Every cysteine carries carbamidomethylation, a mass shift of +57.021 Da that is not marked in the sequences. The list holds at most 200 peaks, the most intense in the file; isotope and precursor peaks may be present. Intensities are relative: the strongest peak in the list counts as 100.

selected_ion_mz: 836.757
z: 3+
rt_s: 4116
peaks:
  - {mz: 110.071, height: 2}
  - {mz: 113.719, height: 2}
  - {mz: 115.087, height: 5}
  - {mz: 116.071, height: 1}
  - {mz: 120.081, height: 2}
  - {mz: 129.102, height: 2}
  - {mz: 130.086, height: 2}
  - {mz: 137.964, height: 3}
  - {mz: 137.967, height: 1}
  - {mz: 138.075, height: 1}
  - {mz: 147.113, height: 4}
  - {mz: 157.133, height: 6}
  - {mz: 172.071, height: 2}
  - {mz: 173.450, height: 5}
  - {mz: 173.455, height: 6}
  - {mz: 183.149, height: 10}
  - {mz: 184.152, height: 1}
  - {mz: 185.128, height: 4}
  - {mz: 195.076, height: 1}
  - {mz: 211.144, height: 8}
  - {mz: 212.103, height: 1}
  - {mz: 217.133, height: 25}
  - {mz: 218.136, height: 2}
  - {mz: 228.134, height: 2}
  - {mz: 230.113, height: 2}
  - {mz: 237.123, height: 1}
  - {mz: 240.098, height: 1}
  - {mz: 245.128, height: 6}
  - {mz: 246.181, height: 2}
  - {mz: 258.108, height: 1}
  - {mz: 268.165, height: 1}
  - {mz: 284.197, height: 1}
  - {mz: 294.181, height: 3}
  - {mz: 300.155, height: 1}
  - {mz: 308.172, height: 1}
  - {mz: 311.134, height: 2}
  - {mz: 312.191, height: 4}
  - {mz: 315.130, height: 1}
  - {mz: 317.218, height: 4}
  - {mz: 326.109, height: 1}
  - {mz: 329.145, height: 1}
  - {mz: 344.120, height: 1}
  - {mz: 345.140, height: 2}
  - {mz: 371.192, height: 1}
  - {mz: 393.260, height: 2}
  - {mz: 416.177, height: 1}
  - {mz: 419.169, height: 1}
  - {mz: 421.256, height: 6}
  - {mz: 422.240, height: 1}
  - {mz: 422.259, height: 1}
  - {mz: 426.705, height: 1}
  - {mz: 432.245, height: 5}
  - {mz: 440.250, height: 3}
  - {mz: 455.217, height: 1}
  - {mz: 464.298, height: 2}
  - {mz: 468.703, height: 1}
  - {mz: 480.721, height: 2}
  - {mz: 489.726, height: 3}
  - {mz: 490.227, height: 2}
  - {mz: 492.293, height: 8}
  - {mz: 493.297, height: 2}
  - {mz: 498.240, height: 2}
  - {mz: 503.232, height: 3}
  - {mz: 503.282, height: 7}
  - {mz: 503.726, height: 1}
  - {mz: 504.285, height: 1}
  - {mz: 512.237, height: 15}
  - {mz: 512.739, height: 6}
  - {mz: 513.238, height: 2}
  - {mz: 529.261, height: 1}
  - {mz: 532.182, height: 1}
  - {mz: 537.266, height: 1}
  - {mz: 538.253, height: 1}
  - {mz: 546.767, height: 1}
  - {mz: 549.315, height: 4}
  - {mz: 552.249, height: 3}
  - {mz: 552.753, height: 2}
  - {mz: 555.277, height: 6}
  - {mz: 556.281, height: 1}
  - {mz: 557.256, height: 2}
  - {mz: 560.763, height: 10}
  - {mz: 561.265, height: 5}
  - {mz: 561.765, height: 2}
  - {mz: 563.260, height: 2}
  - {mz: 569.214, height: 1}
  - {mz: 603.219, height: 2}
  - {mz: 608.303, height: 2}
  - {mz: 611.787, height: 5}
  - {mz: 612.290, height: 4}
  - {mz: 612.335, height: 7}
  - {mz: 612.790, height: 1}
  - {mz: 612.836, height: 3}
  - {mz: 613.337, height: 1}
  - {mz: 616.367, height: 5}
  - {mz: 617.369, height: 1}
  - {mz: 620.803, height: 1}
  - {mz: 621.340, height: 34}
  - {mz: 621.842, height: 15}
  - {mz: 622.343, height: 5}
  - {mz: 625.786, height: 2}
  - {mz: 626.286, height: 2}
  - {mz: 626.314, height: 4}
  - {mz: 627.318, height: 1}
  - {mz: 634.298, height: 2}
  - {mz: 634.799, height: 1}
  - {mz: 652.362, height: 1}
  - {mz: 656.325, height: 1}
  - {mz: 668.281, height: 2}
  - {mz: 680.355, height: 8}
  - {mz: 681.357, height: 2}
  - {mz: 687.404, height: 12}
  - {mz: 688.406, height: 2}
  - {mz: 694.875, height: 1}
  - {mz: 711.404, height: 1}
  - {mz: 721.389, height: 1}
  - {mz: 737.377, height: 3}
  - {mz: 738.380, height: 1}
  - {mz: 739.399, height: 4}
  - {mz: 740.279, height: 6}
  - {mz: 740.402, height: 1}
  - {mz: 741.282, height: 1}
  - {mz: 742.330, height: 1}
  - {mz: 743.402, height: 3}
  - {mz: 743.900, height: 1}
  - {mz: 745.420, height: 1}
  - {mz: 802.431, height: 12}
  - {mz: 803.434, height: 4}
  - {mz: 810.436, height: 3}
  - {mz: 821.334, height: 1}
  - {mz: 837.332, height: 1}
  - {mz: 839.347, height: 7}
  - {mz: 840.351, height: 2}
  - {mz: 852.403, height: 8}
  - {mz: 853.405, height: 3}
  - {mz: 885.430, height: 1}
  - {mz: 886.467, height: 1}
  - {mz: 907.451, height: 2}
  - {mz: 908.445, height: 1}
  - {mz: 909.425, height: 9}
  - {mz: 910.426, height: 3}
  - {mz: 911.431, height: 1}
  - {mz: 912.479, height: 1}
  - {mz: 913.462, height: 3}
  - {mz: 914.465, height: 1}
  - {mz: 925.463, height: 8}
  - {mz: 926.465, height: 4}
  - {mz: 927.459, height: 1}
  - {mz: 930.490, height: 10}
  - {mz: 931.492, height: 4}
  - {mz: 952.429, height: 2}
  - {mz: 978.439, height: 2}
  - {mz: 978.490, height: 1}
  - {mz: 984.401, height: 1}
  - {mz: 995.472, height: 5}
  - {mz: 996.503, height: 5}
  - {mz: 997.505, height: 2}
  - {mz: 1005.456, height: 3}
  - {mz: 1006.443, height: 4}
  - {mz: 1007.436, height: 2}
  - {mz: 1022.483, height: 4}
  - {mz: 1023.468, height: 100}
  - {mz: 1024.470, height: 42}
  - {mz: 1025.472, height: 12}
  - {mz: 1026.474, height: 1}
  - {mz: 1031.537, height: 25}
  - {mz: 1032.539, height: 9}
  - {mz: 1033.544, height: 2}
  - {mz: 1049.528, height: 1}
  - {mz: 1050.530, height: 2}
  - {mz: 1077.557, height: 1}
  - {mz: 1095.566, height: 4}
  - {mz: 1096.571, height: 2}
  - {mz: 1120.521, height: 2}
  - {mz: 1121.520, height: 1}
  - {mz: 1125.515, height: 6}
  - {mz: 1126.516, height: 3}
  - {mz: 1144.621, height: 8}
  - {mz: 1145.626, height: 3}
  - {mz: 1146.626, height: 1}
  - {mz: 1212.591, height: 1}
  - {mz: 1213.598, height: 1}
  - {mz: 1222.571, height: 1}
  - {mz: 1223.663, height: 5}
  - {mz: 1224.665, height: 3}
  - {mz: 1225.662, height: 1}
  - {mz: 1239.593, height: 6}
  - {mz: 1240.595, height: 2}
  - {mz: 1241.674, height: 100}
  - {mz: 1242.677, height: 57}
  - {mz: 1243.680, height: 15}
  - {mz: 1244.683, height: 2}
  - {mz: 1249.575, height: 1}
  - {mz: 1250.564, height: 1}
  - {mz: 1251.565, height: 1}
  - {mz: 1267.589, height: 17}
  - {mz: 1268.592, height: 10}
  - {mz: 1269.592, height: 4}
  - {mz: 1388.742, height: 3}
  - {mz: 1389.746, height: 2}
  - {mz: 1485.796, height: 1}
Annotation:
147.11: y1
246.18: y2
317.22: y3
432.25: y4
503.28: y5
616.37: y6
687.40: y7
802.43: y8
930.49: y9
1031.54: y10
1144.62: y11
1241.67: y12
621.34: y12++
1388.74: y13
694.88: y13++
1485.80: y14
743.40: y14++
185.13: b2
284.20: b3
421.26: b4
492.29: b5
549.32: b6
680.36: b7
737.38: b8
852.40: b9
426.71: b9++
909.43: b10
455.22: b10++
1023.47: b11
512.24: b11++
1120.52: b12
560.76: b12++
1267.59: b13
634.30: b13++
129.10: y1-H2O
130.09: y1-NH3
912.48: y9-H2O
913.46: y9-NH3
1223.66: y12-H2O
612.34: y12-H2O++
1005.46: b11-H2O
1006.44: b11-NH3
503.23: b11-H2O++
503.73: b11-NH3++
552.25: b12-NH3++
1249.58: b13-H2O
1250.56: b13-NH3
625.79: b13-NH3++
157.13: a2
393.26: a4
464.30: a5
652.36: a7
995.47: a11
1239.59: a13
172.07: int GN
183.15: int PL-CO
211.14: int PL
212.10: int NP
217.13: int PF-CO
230.11: int TQ
245.13: int PF
258.11: int ADA
294.18: int PLT-H2O
300.16: int DAL
308.17: int VHA
312.19: int PLT
315.13: int QDA
344.12: int GN[Deamidated]GN
345.14: int TQD
371.19: int DALA
416.18: int TQDA
440.25: int PLTQ
555.28: int PLTQD
626.31: int PLTQDA
110.07: Imm-H
120.08: Imm-F
184.15: int PL-CO M+1
218.14: int PF-CO M+1
422.26: b4 M+1
493.30: b5 M+1
504.29: y5 M+1
512.74: b11++ M+1
513.24: b11++ M+2
552.75: b12-NH3++ M+1
556.28: int PLTQD M+1
561.27: b12++ M+1
561.77: b12++ M+2
612.84: y12-H2O++ M+1
613.34: y12-H2O++ M+2
617.37: y6 M+1
621.84: y12++ M+1
622.34: y12++ M+2
626.29: b13-NH3++ M+1
627.32: int PLTQDA M+1
634.80: b13++ M+1
681.36: b7 M+1
688.41: y7 M+1
738.38: b8 M+1
743.90: y14++ M+1
803.43: y8 M+1
853.41: b9 M+1
910.43: b10 M+1
911.43: b10 M+2
914.47: y9-NH3 M+1
931.49: y9 M+1
1024.47: b11 M+1
1025.47: b11 M+2
1026.47: b11 M+3
1032.54: y10 M+1
1033.54: y10 M+2
1121.52: b12 M+1
1145.63: y11 M+1
1146.63: y11 M+2
1224.67: y12-H2O M+1
1225.66: y12-H2O M+2
1240.60: a13 M+1
1242.68: y12 M+1
1243.68: y12 M+2
1244.68: y12 M+3
1251.57: b13-NH3 M+1
1268.59: b13 M+1
1269.59: b13 M+2
1389.75: y13 M+1
Likeliest peptide: AIVHAGMGN[Deamidated]GNPFPLTQDALADAVK
Probability correct: 0.99
Modifications: deamidation on N9
Chemical formula: C110H174N30O35S
Monoisotopic mass: 2507.2479 Da
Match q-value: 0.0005
Protein: L-asparagine amidohydrolase (ansA, A0AA86AQI4)
Position in protein: 260-284
Taxon: Sulfurospirillum multivorans

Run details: Species listed for the study: Sulfurospirillum multivorans and Sulfurospirillum cavolei NBRC 109482. Proteomics of Sulfurospirillum multivorans and Sulfurospirillum cavolei to study fermentative hydrogen production. Cells were grown on pyruvate alone (fermentation) or pyruvate with fumarate as electron acceptor (respiration), and their proteomes were compared to identify the hydrogenase and enzymes involved in fermentation. Experimental condition: material: cells; extract: crude extract, short SDS gel cleanup. Protease used: trypsin. Instrument = Orbitrap Fusion; fragmentation = HCD.